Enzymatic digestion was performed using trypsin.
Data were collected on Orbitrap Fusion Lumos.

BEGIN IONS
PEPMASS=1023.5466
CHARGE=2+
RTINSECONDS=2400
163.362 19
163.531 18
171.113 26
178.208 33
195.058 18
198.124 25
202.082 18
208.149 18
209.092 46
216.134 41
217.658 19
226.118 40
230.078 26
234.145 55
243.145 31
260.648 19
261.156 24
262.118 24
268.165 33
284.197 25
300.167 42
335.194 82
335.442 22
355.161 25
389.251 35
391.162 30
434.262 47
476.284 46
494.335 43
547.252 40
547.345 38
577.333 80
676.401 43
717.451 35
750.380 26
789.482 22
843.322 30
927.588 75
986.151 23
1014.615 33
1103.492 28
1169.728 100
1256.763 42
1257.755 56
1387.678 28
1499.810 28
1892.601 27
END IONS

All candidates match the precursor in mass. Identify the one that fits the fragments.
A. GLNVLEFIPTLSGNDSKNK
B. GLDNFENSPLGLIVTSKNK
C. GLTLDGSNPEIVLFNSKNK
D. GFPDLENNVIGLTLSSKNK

The answer is B. Per candidate, the matched b and y ions number 4 for A, 10 for B, 4 for C and 4 for D.

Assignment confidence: near certain
Fragment ions:
b2+	171.113
y2-H2O+	243.145
y2+	261.156
int. PLG	268.165
int. LGL	284.197
y3+	389.251
int. NFE	391.162
y4+	476.284
int. PLGLI	494.335
b5+	547.252
y5+	577.333
y6+	676.401
y7+	789.482
y11+	1169.728
y12+	1256.763